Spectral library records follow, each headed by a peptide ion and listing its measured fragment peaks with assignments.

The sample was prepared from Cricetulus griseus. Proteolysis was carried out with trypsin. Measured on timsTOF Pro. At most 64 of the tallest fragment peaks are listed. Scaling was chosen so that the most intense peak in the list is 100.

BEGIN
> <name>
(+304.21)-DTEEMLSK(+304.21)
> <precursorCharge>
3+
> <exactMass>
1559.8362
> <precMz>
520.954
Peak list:
102.057	8
107.062	2
113.103	3
116.075	2
118.044	3
120.082	2
137.084	2
139.082	3
164.092	2
167.083	2
174.156	2
178.094	3
185.100	3
186.156	3
202.092	2
207.102	4
214.163	2
217.210	2
229.098	2
230.171	3
233.125	3
245.132	2
253.244	81
257.259	82
259.111	2
259.263	94
261.272	100
265.284	66
267.290	81
271.144	6
280.948	2
283.168	2
305.211	2
345.206	4
381.160	3
388.192	3
389.293	3
420.244	16 = b1
451.323	15 = y1
477.253	6
483.186	3
493.304	4 = a2
503.275	3 = b2-H2O
538.350	30 = y2
575.381	2
598.125	2
602.446	3
621.333	4
622.334	16 = a3
649.380	2
650.332	27 = b3
651.436	2 = y3
659.359	2
667.371	2
689.343	2
701.365	2
751.377	14 = a4
778.378	7
779.377	31 = b4
784.474	3
787.400	2
844.462	3
864.396	5
882.418	2
END
ID confidence: 0.99

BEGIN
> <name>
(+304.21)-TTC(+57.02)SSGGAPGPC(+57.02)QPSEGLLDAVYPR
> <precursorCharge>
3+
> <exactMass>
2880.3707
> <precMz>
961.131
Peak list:
136.076	4 = imm(Y)
147.075	2
155.083	11 = int PG
170.071	2
175.119	4 = y1
178.070	2
229.155	3
253.218	18
257.257	16
259.266	14
263.276	13
265.284	11
272.174	2 = y2
283.103	2
313.178	2
333.158	3
337.179	2
343.212	2
359.158	2
367.212	2
384.172	2
386.145	2
395.212	2
412.168	3 = int PGPC(+57.02)
429.191	2
435.242	4 = y3
450.240	2
478.229	3
534.303	2 = y4
540.220	6 = int PGPC(+57.02)Q
605.335	3 = y5
637.283	2
639.319	6
658.847	2 = y12++
667.337	3 = b3
713.869	2 = y13-H2O++
720.366	5 = y6
833.456	5 = y7
841.404	2 = b5
851.914	2
898.449	2
919.430	2
928.452	9 = y17++
955.449	11 = b7
998.495	3 = a8
1003.556	5 = y9
1025.477	4
1026.484	67 = b8
1163.547	4
1180.568	2 = b10
1219.651	2 = y11
1316.679	9 = y12
1317.682	13 = y12 isotope
1565.759	3
1684.797	2 = y15-NH3
1701.817	13 = y15
1838.909	4
1855.898	100 = y17
1857.902	9
1858.626	2
1926.927	4 = y18
2420.607	2
2779.340	2
2864.362	5
END
ID confidence: 0.99